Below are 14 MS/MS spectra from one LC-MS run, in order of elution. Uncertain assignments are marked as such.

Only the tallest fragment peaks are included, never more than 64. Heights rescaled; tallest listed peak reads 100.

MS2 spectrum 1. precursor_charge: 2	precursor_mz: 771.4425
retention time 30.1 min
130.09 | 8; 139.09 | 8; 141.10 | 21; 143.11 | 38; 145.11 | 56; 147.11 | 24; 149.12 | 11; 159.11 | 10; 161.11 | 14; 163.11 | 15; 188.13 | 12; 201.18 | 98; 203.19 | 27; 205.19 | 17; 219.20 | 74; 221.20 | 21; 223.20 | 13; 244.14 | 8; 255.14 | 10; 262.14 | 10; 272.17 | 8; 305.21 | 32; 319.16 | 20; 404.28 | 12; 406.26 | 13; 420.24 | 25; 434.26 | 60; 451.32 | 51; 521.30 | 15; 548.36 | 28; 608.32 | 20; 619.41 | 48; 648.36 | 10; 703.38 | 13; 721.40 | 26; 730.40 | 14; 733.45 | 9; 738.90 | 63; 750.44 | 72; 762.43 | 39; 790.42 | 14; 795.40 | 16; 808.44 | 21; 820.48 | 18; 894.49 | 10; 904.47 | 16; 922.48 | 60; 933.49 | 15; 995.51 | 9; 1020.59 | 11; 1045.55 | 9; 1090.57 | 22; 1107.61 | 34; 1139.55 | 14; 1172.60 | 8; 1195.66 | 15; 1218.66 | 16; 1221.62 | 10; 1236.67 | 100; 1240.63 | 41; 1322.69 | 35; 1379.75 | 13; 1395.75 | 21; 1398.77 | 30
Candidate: (+304.21)-ESSIPSANK(+304.21) picked at isotope +1 (confidence 60%) or (+304.21)-ESSISPANK(+304.21) picked at isotope +1 (confidence 40%)
Two adjacent residues could be the other way round.
Peak labels, taking the likeliest candidate:
  305.21 whole tag
  406.26 a1
  434.26 b1
  451.32 y1
  608.32 b3
  703.38 b4-H2O
  721.40 b4
  762.43 prec-NH3^2+
  820.48 y5
  1020.59 y7
  1090.57 b8
  1107.61 y8

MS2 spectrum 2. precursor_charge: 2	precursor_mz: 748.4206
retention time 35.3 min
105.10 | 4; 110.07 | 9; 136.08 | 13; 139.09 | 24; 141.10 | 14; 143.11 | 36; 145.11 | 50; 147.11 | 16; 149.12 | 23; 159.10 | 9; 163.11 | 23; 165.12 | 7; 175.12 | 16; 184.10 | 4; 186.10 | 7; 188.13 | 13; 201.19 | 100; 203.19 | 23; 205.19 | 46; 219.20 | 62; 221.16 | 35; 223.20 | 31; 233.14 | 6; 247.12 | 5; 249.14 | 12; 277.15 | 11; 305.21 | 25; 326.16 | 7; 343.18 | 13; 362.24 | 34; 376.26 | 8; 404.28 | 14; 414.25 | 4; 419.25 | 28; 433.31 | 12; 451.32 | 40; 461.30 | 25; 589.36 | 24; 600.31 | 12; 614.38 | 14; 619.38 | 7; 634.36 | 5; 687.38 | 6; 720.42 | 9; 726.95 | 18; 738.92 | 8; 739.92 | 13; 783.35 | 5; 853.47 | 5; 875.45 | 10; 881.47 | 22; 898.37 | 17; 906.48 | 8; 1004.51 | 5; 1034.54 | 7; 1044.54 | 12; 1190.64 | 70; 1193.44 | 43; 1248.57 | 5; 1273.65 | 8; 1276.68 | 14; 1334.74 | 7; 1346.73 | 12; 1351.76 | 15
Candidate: (+304.21)-GVQYEYK(+304.21) picked at isotope +1 (confidence 98%)
Formula: C55[13C]14H107N15[15N]2O19
Bonds covered: 5 of 6
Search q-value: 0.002
From protein: Glutathione S-transferase (Lalb_Chr03g0031501, A0A6A4QSP8)
Location: 27-33
Order not shown by the fragments: Y4-E5
Peak labels:
  136.08 imm. Y
  305.21 whole tag
  362.24 b1
  433.31 a2
  451.32 y1
  461.30 b2
  589.36 b3
  614.38 y2
  738.92 prec-H2O^2+
  853.47 a5
  881.47 b5
  906.48 y4
  1034.54 y5
  1044.54 b6

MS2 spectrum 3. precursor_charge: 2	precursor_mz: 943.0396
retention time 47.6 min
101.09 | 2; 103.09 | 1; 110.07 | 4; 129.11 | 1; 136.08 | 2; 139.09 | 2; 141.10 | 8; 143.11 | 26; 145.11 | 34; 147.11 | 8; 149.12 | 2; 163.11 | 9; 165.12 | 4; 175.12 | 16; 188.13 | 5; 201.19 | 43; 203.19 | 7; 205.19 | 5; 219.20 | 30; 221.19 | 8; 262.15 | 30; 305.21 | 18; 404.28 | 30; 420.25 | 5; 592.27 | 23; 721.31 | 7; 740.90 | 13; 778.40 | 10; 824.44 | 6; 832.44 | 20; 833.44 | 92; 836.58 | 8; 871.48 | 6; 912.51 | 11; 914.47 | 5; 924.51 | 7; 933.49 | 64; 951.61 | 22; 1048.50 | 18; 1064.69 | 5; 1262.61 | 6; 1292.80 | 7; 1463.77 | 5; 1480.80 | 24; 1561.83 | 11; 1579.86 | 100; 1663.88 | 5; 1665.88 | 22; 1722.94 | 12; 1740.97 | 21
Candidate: (+304.21)-VK(+304.21)DIVESNESR picked at isotope +1 (confidence 99%)
Formula: C66[13C]14H138N22[15N]2O27
Bonds covered: 8 of 10
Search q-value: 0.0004
Order not shown by the fragments: S7-E9
Peak labels:
  175.12 y1
  262.15 y2
  305.21 whole tag
  404.28 b1
  592.27 y5
  721.31 y6
  740.90 y10^2+
  836.58 b2
  951.61 b3
  1048.50 y9
  1064.69 b4
  1292.80 b6
  1463.77 y10-NH3
  1480.80 y10

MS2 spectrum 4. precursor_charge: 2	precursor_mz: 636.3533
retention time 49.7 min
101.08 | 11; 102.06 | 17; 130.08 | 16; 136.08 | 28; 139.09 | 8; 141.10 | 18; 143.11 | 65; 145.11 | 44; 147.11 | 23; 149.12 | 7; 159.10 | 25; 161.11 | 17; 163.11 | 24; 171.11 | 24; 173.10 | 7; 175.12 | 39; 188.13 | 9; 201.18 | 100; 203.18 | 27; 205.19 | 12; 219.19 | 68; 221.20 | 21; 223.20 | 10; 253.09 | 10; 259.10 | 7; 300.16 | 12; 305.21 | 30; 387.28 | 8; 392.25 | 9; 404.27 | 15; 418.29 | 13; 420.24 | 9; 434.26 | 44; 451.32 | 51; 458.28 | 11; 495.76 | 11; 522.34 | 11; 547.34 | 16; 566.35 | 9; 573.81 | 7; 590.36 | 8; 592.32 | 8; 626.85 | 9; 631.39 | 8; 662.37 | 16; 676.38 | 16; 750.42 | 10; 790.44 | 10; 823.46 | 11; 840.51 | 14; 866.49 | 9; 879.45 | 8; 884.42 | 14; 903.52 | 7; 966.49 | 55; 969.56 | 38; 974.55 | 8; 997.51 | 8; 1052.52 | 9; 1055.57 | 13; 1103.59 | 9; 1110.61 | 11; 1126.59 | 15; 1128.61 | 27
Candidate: (+304.21)-SEAYELVR picked at isotope +1 (confidence 75%)
Peak labels:
  175.12 y1
  305.21 whole tag
  387.28 y3
  392.25 b1
  592.32 b3
  626.85 prec-H2O^2+
  750.42 y6
  879.45 y7
  884.42 b5
  997.51 b6

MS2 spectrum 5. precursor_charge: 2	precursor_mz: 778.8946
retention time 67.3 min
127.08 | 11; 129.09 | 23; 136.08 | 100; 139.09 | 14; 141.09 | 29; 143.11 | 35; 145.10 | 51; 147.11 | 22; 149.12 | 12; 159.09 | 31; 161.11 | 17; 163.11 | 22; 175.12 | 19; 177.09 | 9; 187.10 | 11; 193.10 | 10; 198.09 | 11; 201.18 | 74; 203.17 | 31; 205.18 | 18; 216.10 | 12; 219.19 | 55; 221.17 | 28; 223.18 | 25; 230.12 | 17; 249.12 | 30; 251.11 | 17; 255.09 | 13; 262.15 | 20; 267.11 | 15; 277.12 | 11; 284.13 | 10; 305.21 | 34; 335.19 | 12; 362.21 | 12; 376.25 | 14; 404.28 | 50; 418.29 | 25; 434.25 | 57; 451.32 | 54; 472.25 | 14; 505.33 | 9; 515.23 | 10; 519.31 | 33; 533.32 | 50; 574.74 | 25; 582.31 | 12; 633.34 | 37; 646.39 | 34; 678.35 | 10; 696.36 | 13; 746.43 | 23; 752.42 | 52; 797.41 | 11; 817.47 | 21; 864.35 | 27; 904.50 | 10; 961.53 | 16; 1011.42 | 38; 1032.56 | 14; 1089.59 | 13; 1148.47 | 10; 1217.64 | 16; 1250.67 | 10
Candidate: (+304.21)-VQDVASGAGQYSA (confidence 90%)
Formula: C59[13C]7H105N18[15N]O24
Error: -2.5 ppm
Bonds covered: 9 of 12
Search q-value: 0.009
From protein: Uncharacterized protein (LLUT_LOCUS31297, A0AAV1Y8P5)
Location: 327-339
Order not shown by the fragments: Q2-V4, S12-A13
Peak labels:
  136.08 imm. Y
  177.09 y2
  305.21 whole tag
  404.28 b1
  746.43 b4
  817.47 b5
  904.50 b6
  961.53 b7
  1032.56 b8
  1089.59 b9
  1217.64 b10

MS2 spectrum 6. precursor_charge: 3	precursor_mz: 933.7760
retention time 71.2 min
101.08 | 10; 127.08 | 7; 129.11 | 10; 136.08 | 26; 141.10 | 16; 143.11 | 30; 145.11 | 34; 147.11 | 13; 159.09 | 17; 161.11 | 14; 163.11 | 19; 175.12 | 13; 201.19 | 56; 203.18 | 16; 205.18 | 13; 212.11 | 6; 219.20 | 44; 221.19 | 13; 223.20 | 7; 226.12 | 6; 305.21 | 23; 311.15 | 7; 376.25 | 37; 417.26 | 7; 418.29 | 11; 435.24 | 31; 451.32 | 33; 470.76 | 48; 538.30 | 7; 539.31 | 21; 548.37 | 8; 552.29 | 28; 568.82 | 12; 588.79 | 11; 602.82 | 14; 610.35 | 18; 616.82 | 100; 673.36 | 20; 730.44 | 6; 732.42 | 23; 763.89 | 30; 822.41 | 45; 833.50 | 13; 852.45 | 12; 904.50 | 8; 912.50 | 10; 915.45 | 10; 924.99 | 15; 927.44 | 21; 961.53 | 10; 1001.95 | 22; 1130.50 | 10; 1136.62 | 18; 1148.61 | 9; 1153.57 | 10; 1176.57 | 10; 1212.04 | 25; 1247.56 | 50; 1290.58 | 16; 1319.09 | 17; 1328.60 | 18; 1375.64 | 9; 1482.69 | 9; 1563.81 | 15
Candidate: (+304.21)-AYAWGGNEYGQC(+45.99)GEEPERK(+304.21) picked at isotope +1 (confidence 99%)
Formula: C107[13C]14H180N32[15N]2O38S2
Bonds covered: 9 of 18
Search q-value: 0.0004
Order not shown by the fragments: G5-E8, G10-C12, G13-E15, P16-R18
Peak labels:
  136.08 imm. Y
  305.21 whole tag
  376.25 b1
  417.26 y4^2+
  451.32 y1
  539.31 b2
  610.35 b3
  833.50 y4
  927.44 prec-H2O^3+
  1001.95 y15^2+
  1130.50 y17^2+
  1148.61 y7
  1153.57 b8
  1212.04 y18^2+
  1482.69 y10

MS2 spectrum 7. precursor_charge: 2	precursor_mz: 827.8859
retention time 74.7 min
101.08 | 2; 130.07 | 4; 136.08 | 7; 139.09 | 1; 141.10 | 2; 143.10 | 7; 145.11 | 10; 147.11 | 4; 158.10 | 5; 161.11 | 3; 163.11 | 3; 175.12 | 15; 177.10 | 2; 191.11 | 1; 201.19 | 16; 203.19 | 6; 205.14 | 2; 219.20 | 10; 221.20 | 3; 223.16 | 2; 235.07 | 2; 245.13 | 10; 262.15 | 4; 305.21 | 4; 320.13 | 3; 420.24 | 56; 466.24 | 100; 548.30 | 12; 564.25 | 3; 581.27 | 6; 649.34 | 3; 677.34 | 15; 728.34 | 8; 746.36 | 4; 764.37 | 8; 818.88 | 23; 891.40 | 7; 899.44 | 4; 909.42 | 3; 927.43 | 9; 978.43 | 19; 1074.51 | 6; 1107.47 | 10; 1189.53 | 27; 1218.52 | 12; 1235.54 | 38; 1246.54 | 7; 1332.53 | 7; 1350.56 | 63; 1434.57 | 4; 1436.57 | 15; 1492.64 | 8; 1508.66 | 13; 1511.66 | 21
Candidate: (+304.21)-DQQ(+0.98)SYFN(+0.98)GFSR (confidence 99%)
Formula: C66[13C]7H103N18[15N]O25
Error: -0.3 ppm
Bonds covered: 10 of 10
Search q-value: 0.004
Order not shown by the fragments: none
Peak labels:
  136.08 imm. Y
  158.10 y1-NH3
  175.12 y1
  245.13 y2-NH3
  262.15 y2
  305.21 whole tag
  420.24 b1
  466.24 y4
  548.30 b2
  564.25 y5-NH3
  581.27 y5
  649.34 a3
  677.34 b3
  728.34 y6
  746.36 b4-H2O
  764.37 b4
  818.88 prec-H2O^2+
  891.40 y7
  899.44 a5
  909.42 b5-H2O
  927.43 b5
  978.43 y8
  1074.51 b6
  1107.47 y9
  1189.53 b7
  1218.52 y10-NH3
  1235.54 y10
  1246.54 b8

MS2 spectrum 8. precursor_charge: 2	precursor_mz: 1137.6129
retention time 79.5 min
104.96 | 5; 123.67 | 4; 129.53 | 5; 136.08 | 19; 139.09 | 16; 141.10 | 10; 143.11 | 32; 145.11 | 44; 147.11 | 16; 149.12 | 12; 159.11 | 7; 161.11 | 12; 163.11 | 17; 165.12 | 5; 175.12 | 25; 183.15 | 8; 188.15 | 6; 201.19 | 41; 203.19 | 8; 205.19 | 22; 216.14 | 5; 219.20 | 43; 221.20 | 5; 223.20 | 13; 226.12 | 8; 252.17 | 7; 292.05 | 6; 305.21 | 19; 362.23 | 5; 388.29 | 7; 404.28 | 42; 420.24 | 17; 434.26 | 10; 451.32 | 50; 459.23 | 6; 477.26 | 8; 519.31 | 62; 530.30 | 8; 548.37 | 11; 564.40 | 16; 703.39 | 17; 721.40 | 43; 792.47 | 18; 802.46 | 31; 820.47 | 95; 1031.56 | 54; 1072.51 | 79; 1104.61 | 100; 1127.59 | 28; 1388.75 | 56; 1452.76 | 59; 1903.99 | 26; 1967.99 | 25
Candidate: (+304.21)-VDTTVPIEDTM(+15.99)GELK(+304.21) picked at isotope +2 (confidence 85%)
Formula: C84[13C]14H166N22[15N]2O34S
Bonds covered: 6 of 14
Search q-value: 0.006
From protein: NADP-dependent oxidoreductase domain-containing protein (LLUT_LOCUS12324, A0AAV1WQF0)
Location: 132-146
Order not shown by the fragments: P6-E13
Peak labels:
  305.21 whole tag
  404.28 b1
  451.32 y1
  519.31 b2
  564.40 y2
  703.39 b4-H2O
  721.40 b4
  792.47 a5
  802.46 b5-H2O
  820.47 b5
  1104.61 prec-CH4SO^2+
  1388.75 y10-CH4SO
  1452.76 y10

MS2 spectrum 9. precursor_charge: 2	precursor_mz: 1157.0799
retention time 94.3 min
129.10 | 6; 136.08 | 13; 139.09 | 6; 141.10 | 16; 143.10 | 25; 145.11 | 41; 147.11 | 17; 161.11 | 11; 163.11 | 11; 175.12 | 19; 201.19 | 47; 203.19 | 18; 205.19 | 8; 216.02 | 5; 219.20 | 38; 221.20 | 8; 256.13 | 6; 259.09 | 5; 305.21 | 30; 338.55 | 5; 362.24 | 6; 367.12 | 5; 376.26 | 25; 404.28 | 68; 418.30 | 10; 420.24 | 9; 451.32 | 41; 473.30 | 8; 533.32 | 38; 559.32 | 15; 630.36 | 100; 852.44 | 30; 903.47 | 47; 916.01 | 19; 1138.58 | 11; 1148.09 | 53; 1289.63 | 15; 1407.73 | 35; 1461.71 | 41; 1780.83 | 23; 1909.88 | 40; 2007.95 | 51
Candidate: (+304.21)-VEFGDATTVADSADAPSISR (confidence 90%)
Formula: C91[13C]7H157N26[15N]O37
Error: +0.6 ppm
Bonds covered: 8 of 19
Order not shown by the fragments: F3-D5, A6-T7, T8-D11, S12-D14, P16-S19
Peak labels:
  175.12 y1
  305.21 whole tag
  404.28 b1
  533.32 b2
  559.32 y5
  630.36 y6
  852.44 b5
  903.47 y9
  1148.09 prec-H2O^2+
  1289.63 y13
  1461.71 y15
  1780.83 y18
  1909.88 y19

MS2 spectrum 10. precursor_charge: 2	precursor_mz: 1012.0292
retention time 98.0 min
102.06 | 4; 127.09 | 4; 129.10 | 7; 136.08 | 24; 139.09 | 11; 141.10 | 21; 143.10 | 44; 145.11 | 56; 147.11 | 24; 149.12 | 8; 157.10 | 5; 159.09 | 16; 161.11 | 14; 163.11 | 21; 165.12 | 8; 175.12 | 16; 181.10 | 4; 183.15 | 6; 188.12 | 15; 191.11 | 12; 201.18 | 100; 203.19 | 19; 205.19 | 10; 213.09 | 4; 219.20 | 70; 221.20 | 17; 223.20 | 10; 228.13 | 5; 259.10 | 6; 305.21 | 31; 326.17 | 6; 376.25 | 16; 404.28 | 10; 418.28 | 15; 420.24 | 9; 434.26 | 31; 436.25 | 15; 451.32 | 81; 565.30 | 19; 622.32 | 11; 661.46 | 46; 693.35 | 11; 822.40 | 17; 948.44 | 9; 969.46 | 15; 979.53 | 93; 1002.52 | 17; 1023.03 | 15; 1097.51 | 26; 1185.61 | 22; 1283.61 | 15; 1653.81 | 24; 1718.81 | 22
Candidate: (+304.21)-MEQEFQLVM(+15.99)DK(+304.21) picked at isotope +1 (confidence 99%)
Formula: C74[13C]14H144N20[15N]2O27S2
Bonds covered: 7 of 10
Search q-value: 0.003
Order not shown by the fragments: L7-D10
Peak labels:
  102.06 imm. E
  305.21 whole tag
  436.25 b1
  451.32 y1
  565.30 b2
  693.35 b3
  822.40 b4
  969.46 b5
  979.53 prec-CH4SO^2+
  1002.52 prec-H2O^2+
  1097.51 b6

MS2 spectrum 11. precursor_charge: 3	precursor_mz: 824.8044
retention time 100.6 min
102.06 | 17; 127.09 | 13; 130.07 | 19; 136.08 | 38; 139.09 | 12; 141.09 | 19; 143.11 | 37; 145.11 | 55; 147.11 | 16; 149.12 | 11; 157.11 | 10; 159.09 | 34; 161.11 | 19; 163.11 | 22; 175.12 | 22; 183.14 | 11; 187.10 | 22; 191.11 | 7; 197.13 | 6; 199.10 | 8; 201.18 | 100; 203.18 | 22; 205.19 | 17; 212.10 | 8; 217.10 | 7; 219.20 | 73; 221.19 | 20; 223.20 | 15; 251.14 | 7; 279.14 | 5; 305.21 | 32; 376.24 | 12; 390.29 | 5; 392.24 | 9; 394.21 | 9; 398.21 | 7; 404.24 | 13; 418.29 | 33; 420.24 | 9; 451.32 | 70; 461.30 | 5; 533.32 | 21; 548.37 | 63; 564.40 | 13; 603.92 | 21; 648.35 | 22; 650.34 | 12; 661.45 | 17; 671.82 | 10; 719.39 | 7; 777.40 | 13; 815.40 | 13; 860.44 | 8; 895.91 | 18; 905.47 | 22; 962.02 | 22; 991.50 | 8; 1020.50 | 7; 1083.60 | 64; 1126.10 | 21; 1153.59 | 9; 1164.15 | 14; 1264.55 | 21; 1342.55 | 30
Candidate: (+304.21)-LDDEGWEDLK(+304.21)LPK(+304.21) picked at isotope +2 (confidence 99%)
Formula: C91[13C]21H180N25[15N]3O33
Bonds covered: 9 of 12
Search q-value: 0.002
From protein: 3-hydroxyisobutyryl-CoA hydrolase (Lalb_Chr12g0210131, A0A6A4PPE3)
Location: 353-365
Order not shown by the fragments: G5-W6, E7-D8, L9-K10
Peak labels:
  159.09 imm. W
  305.21 whole tag
  418.29 b1
  451.32 y1
  533.32 b2
  548.37 y2
  603.92 y5^2+
  648.35 b3
  661.45 y3
  777.40 b4
  905.47 b10^2+
  962.02 b11^2+
  1020.50 b6
  1264.55 b8

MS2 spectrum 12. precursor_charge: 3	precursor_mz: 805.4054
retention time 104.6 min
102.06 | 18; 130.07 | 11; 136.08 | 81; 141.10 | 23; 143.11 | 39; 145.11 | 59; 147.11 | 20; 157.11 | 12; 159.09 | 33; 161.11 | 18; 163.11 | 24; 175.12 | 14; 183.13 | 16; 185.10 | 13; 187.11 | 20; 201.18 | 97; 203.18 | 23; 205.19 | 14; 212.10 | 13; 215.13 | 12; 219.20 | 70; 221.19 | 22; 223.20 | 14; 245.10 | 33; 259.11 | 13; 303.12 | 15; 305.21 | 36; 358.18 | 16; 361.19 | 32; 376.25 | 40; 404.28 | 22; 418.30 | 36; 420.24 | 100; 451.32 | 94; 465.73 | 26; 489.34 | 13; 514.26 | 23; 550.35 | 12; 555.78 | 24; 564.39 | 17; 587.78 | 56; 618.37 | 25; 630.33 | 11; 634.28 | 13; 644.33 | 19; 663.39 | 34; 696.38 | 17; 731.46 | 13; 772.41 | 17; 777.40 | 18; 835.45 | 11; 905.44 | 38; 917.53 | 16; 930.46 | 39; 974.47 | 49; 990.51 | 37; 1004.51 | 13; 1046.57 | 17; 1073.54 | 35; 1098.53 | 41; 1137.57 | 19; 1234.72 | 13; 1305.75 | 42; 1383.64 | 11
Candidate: (+304.21)-IYDYDVYNDLGDPDK(+304.21) picked at isotope +1 (confidence 95%) or (+304.21)-IYDYDVYN(+0.98)DLGDPDK(+304.21) (confidence 5%)
A deamidated peptide is hard to tell from a heavier isotope of the unmodified one.
Formula: C95[13C]14H161N23[15N]2O36
Bonds covered: 7 of 14
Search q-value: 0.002
Order not shown by the fragments: Y2-D3, Y4-D5, Y7-L10, G11-D12, P13-D14
Peak labels, taking the likeliest candidate:
  305.21 whole tag
  418.30 b1
  451.32 y1
  663.39 y3
  696.38 b3
  835.45 y5
  974.47 b5
  1073.54 b6

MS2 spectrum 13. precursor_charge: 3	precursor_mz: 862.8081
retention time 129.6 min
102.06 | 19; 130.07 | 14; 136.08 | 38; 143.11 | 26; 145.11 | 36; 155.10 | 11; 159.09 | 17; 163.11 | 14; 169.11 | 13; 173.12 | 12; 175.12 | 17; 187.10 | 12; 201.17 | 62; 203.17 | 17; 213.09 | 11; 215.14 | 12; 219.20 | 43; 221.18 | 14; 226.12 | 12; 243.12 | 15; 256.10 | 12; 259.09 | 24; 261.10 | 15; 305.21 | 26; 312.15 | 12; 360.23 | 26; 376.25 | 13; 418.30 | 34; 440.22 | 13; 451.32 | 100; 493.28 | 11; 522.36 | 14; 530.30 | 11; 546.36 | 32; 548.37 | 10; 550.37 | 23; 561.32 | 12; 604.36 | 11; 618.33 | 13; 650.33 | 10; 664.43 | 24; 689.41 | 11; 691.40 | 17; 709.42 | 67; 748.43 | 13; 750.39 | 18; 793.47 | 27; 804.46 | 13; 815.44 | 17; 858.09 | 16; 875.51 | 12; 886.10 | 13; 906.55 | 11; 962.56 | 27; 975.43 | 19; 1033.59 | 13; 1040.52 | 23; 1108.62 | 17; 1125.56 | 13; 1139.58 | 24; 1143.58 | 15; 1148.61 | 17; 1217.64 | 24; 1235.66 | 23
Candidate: (+304.21)-IQYPGVADSIESDIENVK(+304.21) picked at isotope +1 (confidence 99%)
Formula: C100[13C]14H185N27[15N]2O38
Bonds covered: 12 of 17
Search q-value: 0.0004
Order not shown by the fragments: P4-V6, I10-E11, S12-D13, N16-V17
Peak labels:
  136.08 imm. Y
  305.21 whole tag
  418.30 b1
  440.22 PGVAD internal
  451.32 y1
  546.36 b2
  664.43 y3
  709.42 b3
  793.47 y4
  906.55 y5
  962.56 b6
  1033.59 b7
  1108.62 y7
  1148.61 b8
  1217.64 b9-H2O
  1235.66 b9

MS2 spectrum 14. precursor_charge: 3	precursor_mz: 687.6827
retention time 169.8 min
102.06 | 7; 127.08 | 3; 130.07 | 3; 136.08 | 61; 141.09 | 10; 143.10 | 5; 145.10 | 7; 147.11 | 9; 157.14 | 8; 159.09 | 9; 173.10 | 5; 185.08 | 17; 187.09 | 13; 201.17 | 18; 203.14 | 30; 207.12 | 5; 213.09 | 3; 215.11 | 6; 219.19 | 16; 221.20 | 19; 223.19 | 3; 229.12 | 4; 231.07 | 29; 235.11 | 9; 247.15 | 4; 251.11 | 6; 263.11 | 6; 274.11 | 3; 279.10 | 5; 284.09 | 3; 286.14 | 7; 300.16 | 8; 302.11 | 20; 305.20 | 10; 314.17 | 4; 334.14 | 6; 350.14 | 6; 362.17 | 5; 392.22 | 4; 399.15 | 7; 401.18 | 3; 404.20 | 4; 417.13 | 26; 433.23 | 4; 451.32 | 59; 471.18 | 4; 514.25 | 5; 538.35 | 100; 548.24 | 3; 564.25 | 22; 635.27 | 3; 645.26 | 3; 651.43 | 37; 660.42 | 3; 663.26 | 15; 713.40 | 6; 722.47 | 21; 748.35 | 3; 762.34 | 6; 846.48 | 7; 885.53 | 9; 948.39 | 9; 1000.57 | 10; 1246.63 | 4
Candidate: DDADFVVDALDYAISK(+304.21) (confidence 99%)
Formula: C85[13C]7H141N20[15N]O32
Error: +0.3 ppm
Bonds covered: 10 of 15
From protein: alanine--glyoxylate transaminase (Lalb_Chr08g0231291, A0A6A4Q2H1)
Location: 463-478
Order not shown by the fragments: D1-D4, F5-V6, D8-A9
Peak labels:
  136.08 imm. Y
  229.12 LD internal
  274.11 a3
  279.10 DY internal
  284.09 b3-H2O
  417.13 b4
  451.32 y1
  538.35 y2
  635.27 a6
  645.26 b6-H2O
  651.43 y3
  663.26 b6
  722.47 y4
  762.34 b7
  885.53 y5
  948.39 b9
  1000.57 y6

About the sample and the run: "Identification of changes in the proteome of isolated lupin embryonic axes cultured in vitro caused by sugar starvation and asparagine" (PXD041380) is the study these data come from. Species in the dataset: Lupinus albus and Lupinus mutabilis. The study asks how sugar starvation and asparagine feeding change the proteome of lupin embryonic axes, with a focus on lipid breakdown, peroxisomes and autophagy. Embryonic axes of white lupin and Andean lupin were isolated from imbibed seeds and cultured for 96 h in the dark on Heller medium with or without 60 mM sucrose, each with or without 35 mM asparagine. Proteins were compared by multiplexed iTRAQ labelling in three independent experiments. Enzyme: trypsin. MS used: Q Exactive.